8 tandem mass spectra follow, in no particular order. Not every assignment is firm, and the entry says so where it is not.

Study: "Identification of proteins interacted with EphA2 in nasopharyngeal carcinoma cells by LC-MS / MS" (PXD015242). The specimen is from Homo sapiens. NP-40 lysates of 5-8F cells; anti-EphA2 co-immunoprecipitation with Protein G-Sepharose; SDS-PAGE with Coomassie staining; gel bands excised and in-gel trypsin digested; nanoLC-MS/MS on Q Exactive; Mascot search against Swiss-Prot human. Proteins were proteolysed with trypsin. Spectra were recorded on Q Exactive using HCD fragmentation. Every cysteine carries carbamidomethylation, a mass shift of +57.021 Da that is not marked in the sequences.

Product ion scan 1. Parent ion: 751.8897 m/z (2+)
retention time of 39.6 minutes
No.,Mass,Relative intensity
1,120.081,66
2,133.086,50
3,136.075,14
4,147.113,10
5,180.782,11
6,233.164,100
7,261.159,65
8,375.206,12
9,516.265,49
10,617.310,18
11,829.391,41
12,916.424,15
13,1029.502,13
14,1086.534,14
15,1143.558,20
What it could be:
#1 IFVGGLSPDTPE[+14.0157]EK - weak, 45%
#2 IFVGGLSPDTPEE[+14.0157]K - weak, 45%
Positional isomers that this scan does not fully resolve.
Assignments, taking the likeliest candidate: 147.113 y1; 516.265 y4; 617.310 y5; 829.391 y7; 916.424 y8; 1029.502 y9; 1086.534 y10; 1143.558 y11; 261.159 b2; 233.164 a2; 120.081 immonium F

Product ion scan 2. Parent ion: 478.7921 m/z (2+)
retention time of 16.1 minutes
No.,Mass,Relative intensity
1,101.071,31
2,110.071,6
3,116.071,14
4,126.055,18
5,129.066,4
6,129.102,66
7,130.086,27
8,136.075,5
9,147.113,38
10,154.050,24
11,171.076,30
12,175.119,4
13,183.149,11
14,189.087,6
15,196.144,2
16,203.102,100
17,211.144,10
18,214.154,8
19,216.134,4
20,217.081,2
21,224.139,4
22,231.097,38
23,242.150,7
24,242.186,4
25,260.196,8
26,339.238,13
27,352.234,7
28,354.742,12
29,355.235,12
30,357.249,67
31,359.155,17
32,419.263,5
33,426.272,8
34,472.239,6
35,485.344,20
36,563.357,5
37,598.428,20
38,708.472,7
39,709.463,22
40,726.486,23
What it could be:
#1 SE[+14.0157]QLKPLK - strong, 90%
Assignments: 147.113 y1; 260.196 y2; 357.249 y3; 485.344 y4; 598.428 y5; 726.486 y6; 231.097 b2; 359.155 b3; 472.239 b4; 129.102 y1-H2O; 130.086 y1-NH3; 242.186 y2-H2O; 339.238 y3-H2O; 709.463 y6-NH3; 355.235 y6-NH3++; 426.272 y7-H2O++; 203.102 a2; 183.149 internal-PL-CO; 211.144 internal-PL; 214.154 internal-QL-CO; 242.150 internal-QL; 101.071 immonium Q

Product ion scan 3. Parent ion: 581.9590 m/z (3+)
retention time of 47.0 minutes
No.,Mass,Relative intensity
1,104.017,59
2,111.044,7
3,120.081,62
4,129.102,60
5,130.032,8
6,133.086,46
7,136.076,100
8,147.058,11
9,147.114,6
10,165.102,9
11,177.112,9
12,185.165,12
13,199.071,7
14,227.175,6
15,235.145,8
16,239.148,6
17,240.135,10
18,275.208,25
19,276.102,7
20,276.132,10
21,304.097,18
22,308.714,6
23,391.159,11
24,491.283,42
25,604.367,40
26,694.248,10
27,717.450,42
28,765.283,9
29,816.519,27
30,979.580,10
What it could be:
#1 CE[+14.0157]FQDAYVLLSEKK - strong, 90%
Assignments: 147.114 y1; 275.208 y2; 491.283 y4; 604.367 y5; 717.450 y6; 816.519 y7; 979.580 y8; 304.097 b2; 694.248 b5; 765.283 b6; 129.102 y1-H2O; 276.102 a2; 227.175 internal-LL; 276.132 internal-FQ; 391.159 internal-FQD; 120.081 immonium F; 136.076 immonium Y

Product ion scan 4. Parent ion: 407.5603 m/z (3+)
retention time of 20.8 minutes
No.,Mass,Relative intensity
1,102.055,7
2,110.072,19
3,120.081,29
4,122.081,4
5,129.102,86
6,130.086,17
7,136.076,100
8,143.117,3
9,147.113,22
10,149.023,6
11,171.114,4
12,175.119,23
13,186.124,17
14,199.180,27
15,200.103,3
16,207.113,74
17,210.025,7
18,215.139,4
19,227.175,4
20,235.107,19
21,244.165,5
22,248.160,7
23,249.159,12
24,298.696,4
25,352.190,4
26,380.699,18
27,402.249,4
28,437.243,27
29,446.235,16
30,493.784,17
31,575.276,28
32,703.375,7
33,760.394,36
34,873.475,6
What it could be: no reliable match

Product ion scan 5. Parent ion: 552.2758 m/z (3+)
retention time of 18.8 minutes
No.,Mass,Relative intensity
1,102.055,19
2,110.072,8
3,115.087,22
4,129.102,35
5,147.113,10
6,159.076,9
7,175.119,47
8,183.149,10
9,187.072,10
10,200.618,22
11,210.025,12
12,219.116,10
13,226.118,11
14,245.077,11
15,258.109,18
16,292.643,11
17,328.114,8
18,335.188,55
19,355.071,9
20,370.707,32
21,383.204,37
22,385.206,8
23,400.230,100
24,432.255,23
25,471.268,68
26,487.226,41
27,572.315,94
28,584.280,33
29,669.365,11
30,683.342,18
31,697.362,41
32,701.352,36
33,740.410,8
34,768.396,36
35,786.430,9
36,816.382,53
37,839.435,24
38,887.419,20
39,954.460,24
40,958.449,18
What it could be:
#1 SQRDPLAADE[+14.0157]SAPQR - very weak, 25%
Assignments: 175.119 y1; 400.230 y3; 200.618 y3++; 471.268 y4; 701.352 y6; 816.382 y7; 887.419 y8; 958.449 y9; 487.226 b4; 584.280 b5; 292.643 b5++; 697.362 b6; 768.396 b7; 839.435 b8; 954.460 b9; 383.204 y3-NH3; 683.342 y6-H2O; 669.365 a6; 159.076 internal-SA; 187.072 internal-AD; 226.118 internal-PQ; 258.109 internal-AAD

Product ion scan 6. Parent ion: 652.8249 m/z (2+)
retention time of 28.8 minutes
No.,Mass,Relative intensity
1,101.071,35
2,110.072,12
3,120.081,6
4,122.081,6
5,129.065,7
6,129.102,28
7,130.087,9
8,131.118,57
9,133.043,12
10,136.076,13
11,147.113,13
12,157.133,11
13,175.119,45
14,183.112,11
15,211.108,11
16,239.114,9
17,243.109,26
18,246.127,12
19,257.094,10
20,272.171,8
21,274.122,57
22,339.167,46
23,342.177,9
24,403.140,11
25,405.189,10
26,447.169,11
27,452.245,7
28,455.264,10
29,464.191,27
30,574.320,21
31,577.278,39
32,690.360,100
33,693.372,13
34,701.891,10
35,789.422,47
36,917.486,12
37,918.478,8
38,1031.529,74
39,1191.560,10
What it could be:
#1 ICNQVLVCE[+14.0157]R - very weak, 25%
Assignments: 175.119 y1; 577.278 y4; 690.360 y5; 789.422 y6; 917.486 y7; 1031.529 y8; 1191.560 y9; 274.122 b2; 246.127 a2; 243.109 internal-NQ; 342.177 internal-NQV; 403.140 internal-CNQ; 455.264 internal-NQVL; 101.071 immonium Q; 133.043 immonium C(cam)

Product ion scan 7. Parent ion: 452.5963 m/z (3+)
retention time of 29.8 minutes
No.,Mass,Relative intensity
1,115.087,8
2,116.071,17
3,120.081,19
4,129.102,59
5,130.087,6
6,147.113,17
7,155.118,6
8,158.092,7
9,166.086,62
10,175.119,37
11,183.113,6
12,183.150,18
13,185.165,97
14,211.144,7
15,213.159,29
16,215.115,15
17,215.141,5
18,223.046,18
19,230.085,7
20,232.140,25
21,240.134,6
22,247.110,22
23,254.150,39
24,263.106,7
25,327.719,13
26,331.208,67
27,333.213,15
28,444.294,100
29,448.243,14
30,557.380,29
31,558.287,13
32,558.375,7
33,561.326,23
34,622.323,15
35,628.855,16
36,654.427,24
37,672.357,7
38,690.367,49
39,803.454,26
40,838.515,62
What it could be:
#1 VM[+15.9949]E[+14.0157]KPSPLLVGR - strong, 85%
Assignments: 175.119 y1; 232.140 y2; 331.208 y3; 444.294 y4; 557.380 y5; 654.427 y6; 327.719 y6++; 838.515 y8; 628.855 y11++; 247.110 b2; 158.092 y1-NH3; 215.115 y2-NH3; 183.113 b2-CH4SO; 183.150 internal-PL-CO; 185.165 internal-LV-CO; 211.144 internal-PL; 213.159 internal-LV

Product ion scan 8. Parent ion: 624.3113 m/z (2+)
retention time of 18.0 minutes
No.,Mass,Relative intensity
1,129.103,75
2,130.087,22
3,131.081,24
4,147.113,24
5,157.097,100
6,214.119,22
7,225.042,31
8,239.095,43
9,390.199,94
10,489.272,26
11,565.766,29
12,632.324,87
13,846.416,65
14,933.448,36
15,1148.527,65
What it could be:
#1 VGGTSDVE[+14.0157]VNEK - strong, 85%
Assignments: 147.113 y1; 390.199 y3; 489.272 y4; 632.324 y5; 846.416 y7; 933.448 y8; 1148.527 y11; 157.097 b2; 214.119 b3; 130.087 y1-NH3; 565.766 y11-H2O++; 129.103 a2